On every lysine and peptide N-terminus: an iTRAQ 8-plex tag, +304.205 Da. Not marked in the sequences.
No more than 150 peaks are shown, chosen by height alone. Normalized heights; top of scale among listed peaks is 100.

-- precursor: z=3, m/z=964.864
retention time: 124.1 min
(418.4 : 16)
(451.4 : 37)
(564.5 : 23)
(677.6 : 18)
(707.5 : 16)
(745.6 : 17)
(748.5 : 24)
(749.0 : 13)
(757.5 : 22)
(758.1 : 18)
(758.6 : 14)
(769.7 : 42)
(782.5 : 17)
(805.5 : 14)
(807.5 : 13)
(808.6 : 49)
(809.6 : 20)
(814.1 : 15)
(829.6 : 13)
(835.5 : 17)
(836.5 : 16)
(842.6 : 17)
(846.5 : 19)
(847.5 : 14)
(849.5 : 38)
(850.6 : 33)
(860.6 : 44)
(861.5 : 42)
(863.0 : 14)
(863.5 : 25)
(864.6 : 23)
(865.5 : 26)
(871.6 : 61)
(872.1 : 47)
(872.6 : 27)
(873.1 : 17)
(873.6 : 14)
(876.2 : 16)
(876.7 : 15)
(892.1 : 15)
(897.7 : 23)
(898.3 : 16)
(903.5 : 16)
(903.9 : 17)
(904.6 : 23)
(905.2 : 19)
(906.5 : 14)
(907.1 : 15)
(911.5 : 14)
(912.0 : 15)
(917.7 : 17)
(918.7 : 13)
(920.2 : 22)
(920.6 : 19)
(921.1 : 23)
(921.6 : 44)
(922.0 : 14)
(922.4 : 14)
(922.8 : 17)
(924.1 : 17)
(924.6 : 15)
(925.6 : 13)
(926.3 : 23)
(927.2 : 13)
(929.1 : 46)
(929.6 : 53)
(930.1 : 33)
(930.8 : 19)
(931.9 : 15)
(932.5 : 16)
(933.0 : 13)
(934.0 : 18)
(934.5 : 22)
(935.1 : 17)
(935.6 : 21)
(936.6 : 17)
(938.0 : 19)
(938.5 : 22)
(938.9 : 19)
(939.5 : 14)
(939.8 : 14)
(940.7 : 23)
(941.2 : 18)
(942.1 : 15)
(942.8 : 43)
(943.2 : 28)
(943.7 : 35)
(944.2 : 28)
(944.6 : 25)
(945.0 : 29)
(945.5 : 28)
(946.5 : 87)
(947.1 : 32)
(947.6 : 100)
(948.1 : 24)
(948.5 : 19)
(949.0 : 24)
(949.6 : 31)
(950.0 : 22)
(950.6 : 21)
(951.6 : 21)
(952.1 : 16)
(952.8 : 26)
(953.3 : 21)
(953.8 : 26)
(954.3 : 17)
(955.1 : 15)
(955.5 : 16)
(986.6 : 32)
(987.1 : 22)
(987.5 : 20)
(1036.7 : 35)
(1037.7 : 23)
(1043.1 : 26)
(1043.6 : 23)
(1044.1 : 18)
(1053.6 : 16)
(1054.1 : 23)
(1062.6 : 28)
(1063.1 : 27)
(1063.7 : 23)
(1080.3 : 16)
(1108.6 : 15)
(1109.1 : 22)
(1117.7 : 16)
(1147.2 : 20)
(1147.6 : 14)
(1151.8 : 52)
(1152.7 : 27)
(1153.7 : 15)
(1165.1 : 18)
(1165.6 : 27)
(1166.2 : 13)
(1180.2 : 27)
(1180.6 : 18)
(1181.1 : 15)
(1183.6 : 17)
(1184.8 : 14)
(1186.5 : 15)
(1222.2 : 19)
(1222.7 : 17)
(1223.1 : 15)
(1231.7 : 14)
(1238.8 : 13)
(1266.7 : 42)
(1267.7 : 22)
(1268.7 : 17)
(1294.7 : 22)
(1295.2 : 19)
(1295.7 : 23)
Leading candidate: IITHPNFNGNTLDN[Deamidated]DIMLIK (prob. 98%)
Chemical formula: C115[13C]14H210N32[15N]2O38S
Matched intensity: 21%
Bonds covered: 11 of 19
From protein: Trypsin (P00761)
Residues: 78-97
Species: Sus scrofa
Observed mass: 2891.570 Da
Residues whose order the peaks leave open: I2-H4, P5-T11
Peak labels: y(1) +K (451.4) | y(2) +I (564.5) | y(3) +L (677.6) | y(4) +M (808.6) | y(5) +I (921.6) | y(6) +D (1036.7) | y(7) +N[Deamidated] (1151.8) | y(8) +D (1266.7) | y(16)++ (1062.6) | b(1) +I (418.4) | b(4) +ITH (769.7) | b(11)++ (757.5) | b(12)++ +L (814.1) | b(13)++ +D (871.6) | b(14)++ +N[Deamidated] (929.1) | b(15)++ +D (986.6) | b(16)++ +I (1043.1) | b(17)++ +M (1108.6) | b(18)++ +L (1165.1) | y(4) 13C (809.6) | y(6) 13C (1037.7) | y(7) 13C (1152.7) | y(8) 13C (1267.7)

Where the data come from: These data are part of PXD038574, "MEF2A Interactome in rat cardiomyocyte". Species: Rattus norvegicus. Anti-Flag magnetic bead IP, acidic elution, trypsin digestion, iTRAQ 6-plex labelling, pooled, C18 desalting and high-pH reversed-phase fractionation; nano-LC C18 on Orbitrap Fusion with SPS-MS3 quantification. Experimental condition: strain: Sprague Dawley; material: primary neonatal cardiomyocytes; treatment: anti-Flag immunoprecipitation; medium: DMEM/F12 with 10% fetal bovine serum; mixed conditions: 3 Flag-MEF2A transfected and 3 non-transfected control IPs. Digested with trypsin. Recorded with CID fragmentation (instrument: Orbitrap Fusion). Fragments were measured at unit resolution, so match them within 0.5 m/z.